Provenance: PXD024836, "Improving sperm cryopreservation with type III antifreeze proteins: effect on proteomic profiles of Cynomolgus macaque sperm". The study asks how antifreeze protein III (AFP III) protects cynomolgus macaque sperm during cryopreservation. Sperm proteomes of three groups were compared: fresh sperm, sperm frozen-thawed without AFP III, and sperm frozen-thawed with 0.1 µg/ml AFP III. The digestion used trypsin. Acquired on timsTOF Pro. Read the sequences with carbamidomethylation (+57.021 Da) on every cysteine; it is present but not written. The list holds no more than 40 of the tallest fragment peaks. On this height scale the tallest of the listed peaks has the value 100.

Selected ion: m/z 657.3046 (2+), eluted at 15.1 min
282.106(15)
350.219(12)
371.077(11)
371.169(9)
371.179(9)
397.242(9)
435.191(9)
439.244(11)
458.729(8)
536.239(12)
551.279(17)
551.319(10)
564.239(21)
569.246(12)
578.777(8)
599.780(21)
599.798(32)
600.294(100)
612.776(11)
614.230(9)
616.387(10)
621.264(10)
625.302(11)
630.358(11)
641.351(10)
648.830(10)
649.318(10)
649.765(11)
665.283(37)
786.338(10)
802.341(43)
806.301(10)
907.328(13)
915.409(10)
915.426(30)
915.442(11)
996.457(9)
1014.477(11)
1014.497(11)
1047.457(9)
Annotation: 282.11 is b3-H2O | 397.24 is internal PSVL | 435.19 is y3 | 551.28 is y9++ | 564.24 is y4 | 599.80 is y10++ | 649.32 is b6 | 665.28 is y5 | 802.34 is y6 | 915.44 is y7 | 1014.50 is y8
Interpretation: DPSVLHTEEMR, probability 0.99
Mass error: -10.3 ppm | Share of listed intensity explained: 34% | Cleavages seen: 8 of 10 | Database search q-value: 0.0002 | Specificity: one end was not made by the enzyme